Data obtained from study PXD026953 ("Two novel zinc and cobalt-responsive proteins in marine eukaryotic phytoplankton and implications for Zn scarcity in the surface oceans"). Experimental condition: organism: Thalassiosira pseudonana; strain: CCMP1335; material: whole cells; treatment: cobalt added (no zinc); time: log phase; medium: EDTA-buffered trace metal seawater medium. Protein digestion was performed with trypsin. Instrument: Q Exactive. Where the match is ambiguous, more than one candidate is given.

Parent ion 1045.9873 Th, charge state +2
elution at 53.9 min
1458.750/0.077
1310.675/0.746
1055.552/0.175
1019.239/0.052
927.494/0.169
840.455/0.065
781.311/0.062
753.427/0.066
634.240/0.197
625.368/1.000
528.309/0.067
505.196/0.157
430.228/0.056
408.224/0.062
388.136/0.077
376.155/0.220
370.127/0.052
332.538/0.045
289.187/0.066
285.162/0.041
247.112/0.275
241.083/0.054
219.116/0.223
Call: M[Oxidation]VEEEFPSAGASSGAPPAAAAK
Probability correct: 0.99
PTMs: oxidation on M1
Explained intensity: 92%
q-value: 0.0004
Source protein: Peptidase M16 N-terminal domain-containing protein (THAPSDRAFT_23111, B8C5T0)
Residues whose order the peaks leave open: M1-V2, P7-A9, G10-A11, G14-A15, P17-A19, A20-K22
Ion assignments: {"289.187": "y3", "528.309": "y6", "625.368": "y7", "753.427": "y9", "840.455": "y10", "927.494": "y11", "1055.552": "y13", "1310.675": "y16", "247.112": "b2", "376.155": "b3", "505.196": "b4", "634.240": "b5", "781.311": "b6", "219.116": "a2", "370.127": "internal-EEE-H2O", "388.136": "internal-EEE", "408.224": "internal-PPAAA"}